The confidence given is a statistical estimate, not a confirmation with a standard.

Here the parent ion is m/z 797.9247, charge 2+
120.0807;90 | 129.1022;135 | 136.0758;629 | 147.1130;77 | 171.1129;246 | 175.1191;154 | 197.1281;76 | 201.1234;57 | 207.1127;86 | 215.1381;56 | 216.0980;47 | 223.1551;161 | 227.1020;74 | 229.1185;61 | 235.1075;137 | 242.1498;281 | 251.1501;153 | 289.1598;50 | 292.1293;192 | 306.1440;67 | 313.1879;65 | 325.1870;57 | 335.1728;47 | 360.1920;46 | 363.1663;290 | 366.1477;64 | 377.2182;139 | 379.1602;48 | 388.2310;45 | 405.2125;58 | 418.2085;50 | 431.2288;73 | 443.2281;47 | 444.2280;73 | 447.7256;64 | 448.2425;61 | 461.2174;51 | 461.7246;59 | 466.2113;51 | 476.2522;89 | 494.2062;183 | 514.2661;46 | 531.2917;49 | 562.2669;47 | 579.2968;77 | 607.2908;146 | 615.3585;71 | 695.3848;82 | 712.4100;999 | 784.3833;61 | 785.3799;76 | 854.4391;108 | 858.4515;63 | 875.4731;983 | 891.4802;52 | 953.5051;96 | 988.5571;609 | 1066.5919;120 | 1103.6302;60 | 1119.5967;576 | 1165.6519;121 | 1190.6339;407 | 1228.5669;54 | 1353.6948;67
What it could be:
1. IGAYAMIYPGAVVNR	99%
Modifications: none
Mass error: +0.7 ppm
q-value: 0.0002
Measured neutral mass: 1593.835 Da
Order not fixed by the main ion series: I1-G2, G10-V12
Annotated peaks: 136.0758 is immonium Y | 171.1129 is b2 | 175.1191 is y1 | 207.1127 is int(AY-28) | 235.1075 is int(AY) | 242.1498 is b3 | 289.1598 is y2 | 292.1293 is int(GAY) | 306.1440 is int(AYA) | 313.1879 is int(VVN) | 325.1870 is int(PGAV) | 363.1663 is int(GAYA) | 366.1477 is int(YAM) | 377.2182 is a4 | 388.2310 is y3 | 405.2125 is b4 | 431.2288 is int(IYPG) | 476.2522 is b5 | 579.2968 is a6 | 607.2908 is b6 | 615.3585 is y6 | 695.3848 is y7-17 | 712.4100 is y7 | 858.4515 is y8-17 | 875.4731 is y8 | 988.5571 is y9 | 1119.5967 is y10 | 1190.6339 is y11 | 1353.6948 is y12

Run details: Sample conditions: organism: Metallosphaera javensis and Candidatus Micrarchaeota ARM-1; material: whole cells; treatment: co-culture with symbiont ARM-1. The proteins had been digested by trypsin. Fragmentation was carried out by HCD, with Orbitrap Exploris 480 as the instrument.